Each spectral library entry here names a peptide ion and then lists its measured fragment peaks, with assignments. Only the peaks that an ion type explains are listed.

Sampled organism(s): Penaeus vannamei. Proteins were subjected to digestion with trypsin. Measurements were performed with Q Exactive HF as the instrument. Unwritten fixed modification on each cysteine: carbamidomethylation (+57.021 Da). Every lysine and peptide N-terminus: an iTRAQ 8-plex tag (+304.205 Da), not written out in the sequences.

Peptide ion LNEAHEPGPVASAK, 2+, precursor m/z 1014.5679
110.072(7) <imm. H>
351.204(4) <int(PGPV)>
390.299(5) <a1>
418.294(39) <b1>
422.241(10) <int(PGPVA)>
451.315(41) <y1>
509.269(4) <int(PGPVAS)>
522.351(16) <y2>
532.338(24) <b2>
576.804(7) <b8++>
609.383(20) <y3>
633.381(11) <a3>
661.379(47) <b3>
680.424(15) <y4>
732.416(48) <b4>
744.891(6) <b12-H2O++>
841.479(20) <a5>
852.461(4) <b5-NH3>
869.475(52) <b5>
876.544(8) <y6>
933.574(7) <y7>
970.525(19) <a6>
981.504(6) <b6-NH3>
998.518(100) <b6>
1005.563(7) <precursor-H2O++>
1006.055(10) <precursor-NH3++>
1012.610(4) <y8-H2O>
1030.616(94) <y8>
1141.664(9) <y9-H2O>
1152.597(5) <b8>
1159.670(10) <y9>
1296.709(10) <y10>
1367.768(6) <y11>
1419.765(4) <b11>
1506.759(4) <b12>
1577.821(4) <b13>
1610.848(5) <y13>
Certainty: very strong, 99%